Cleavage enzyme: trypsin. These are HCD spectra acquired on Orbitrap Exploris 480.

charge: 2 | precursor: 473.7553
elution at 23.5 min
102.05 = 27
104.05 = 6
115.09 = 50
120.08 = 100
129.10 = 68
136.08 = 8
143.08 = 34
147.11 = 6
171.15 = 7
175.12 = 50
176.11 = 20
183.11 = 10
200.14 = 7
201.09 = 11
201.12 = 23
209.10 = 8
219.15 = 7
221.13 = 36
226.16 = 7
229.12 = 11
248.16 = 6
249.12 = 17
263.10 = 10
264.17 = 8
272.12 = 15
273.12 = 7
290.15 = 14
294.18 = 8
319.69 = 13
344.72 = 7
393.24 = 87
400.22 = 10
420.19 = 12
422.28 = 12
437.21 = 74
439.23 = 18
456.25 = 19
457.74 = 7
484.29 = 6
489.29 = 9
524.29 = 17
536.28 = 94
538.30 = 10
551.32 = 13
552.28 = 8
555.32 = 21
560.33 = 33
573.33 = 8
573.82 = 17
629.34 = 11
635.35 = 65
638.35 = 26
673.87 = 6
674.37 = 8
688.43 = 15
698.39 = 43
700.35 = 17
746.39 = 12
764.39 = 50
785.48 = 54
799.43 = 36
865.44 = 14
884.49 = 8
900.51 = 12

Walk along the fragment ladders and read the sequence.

The precursor sits at m/z 473.7553 with charge 2+, so the neutral mass is 945.496 Da.

Take water plus a proton (19.018) as the start and read the y series from the C-terminus:
y1 147.11: +128.09 = K
y2 294.18: +147.07 = F
y3 422.28: +128.10 = K
y4 551.32: +129.04 = E
y5 698.39: +147.07 = F
y6 799.43: +101.04 = T
Subtracting the last y ion from MH+: 147.07 = F

Assigned peptide FTFEKFK, theoretical mass 945.496 Da.

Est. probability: 99%
Peak identities: 102.05 (immonium E), 120.08 (immonium F), 129.10 (y1-18), 147.11 (y1), 221.13 (a2), 249.12 (b2), 294.18 (y2), 400.22 (y6^2), 422.28 (y3), 551.32 (y4), 698.39 (y5), 799.43 (y6)
Probable second peptide in the scan: AAEVFDPKAWKR/3 at m/z 473.26, with 143.08 (b2), 175.12 (y1), 272.12 (b3), 560.33 (y4), 688.43 (y5), 785.48 (y6), 900.51 (y7)